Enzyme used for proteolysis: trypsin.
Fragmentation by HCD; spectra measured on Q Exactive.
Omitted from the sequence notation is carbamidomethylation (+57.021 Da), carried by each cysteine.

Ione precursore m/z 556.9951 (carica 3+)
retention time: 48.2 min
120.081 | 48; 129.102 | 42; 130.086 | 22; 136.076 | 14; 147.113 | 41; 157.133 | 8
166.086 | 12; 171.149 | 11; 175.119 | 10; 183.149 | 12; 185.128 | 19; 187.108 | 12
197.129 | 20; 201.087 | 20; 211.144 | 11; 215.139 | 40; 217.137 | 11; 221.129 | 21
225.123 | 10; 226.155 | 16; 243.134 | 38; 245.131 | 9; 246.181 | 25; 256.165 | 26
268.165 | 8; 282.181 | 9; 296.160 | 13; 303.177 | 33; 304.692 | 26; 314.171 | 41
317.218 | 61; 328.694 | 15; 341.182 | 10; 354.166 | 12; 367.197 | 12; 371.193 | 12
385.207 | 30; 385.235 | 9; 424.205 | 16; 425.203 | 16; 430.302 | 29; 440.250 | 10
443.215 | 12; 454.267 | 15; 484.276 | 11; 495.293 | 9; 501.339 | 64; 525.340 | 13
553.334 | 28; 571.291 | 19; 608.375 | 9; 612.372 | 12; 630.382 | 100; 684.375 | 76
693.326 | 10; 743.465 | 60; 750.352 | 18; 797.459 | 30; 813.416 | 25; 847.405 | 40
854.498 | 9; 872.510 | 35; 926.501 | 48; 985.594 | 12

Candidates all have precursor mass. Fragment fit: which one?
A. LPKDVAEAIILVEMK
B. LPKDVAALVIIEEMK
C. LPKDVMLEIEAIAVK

C. The matched b and y ions number 4 for A, 4 for B and 15 for C.

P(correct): 99%
Annotated peaks:
y1-H2O	129.102
y1-NH3	130.086
y1	147.113
int AI-CO	157.133
a2	183.149
int AI	185.128
int EA	201.087
b2	211.144
int LE-CO	215.139
int ML-CO	217.137
int LE-H2O	225.123
int PK	226.155
int LE	243.134
int ML	245.131
y2	246.181
int AIA	256.165
b5-H2O++	268.165
int IEA-H2O	296.160
int IEA	314.171
y3	317.218
int PKD	341.182
int EAIA	385.207
y4	430.302
int PKDV	440.250
int EIEA	443.215
b4	454.267
y5	501.339
a5	525.340
b5	553.334
int PKDVM	571.291
y6-H2O	612.372
y6	630.382
b6	684.375
y7	743.465
b7	797.459
y8-H2O	854.498
y8	872.510
b8	926.501
y9	985.594